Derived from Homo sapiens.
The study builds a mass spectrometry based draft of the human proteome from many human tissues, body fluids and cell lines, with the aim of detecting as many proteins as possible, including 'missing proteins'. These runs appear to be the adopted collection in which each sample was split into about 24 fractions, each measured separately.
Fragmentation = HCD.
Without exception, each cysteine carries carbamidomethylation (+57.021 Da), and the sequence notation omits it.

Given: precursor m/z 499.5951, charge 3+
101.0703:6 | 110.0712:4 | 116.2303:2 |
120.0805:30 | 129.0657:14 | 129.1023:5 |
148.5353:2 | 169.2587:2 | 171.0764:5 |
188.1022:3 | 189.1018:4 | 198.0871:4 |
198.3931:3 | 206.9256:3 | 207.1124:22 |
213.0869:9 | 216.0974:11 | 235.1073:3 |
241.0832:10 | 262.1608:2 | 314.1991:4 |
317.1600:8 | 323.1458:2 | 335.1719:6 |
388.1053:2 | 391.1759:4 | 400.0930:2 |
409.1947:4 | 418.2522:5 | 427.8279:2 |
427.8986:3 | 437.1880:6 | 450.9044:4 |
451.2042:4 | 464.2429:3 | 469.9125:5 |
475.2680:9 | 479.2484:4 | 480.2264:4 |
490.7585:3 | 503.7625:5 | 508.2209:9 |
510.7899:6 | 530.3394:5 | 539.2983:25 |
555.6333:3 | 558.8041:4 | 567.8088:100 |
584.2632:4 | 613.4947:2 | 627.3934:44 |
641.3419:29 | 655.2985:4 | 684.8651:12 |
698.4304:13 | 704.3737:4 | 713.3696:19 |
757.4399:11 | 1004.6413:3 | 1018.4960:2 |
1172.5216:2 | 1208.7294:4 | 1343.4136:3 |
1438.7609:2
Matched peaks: y5 at 530.3394, y6 +P at 627.3934, y6++ at 314.1991, y7 +A at 698.4304, y8++ +H at 418.2522, y10++ +GG at 475.2680, y11++ +A at 510.7899, y12++ +G at 539.2983, y13++ +G at 567.8088, y14++ +F at 641.3419, y14+++ at 427.8986, y15++ +S at 684.8651, y16++ +G at 713.3696, b2 +AG at 129.0657, b3 +S at 216.0974, y1-H2O at 129.1023, b3-H2O at 198.0871, b10-H2O++ at 391.1759, a2 at 101.0703, a3 at 188.1022, internal-SF-CO at 207.1124, internal-SF at 235.1073, internal-AGGH at 323.1458, H immonium at 110.0712, F immonium at 120.0805
Putative peptide: AGSFGGAGGHAPGVARK (99%)
Chemical formula: C64H101N23O19; Calculated monoisotopic mass: 1495.7644 Da; Intensity explained: 70%; Bonds covered: 11 of 16; Protein: Heterogeneous nuclear ribonucleoprotein M (HNRNPM, P52272); Protein positions: 635-651; Protein's organism: Homo sapiens; Observed mass: 1495.763 Da; Order not shown by the fragments: G13-K17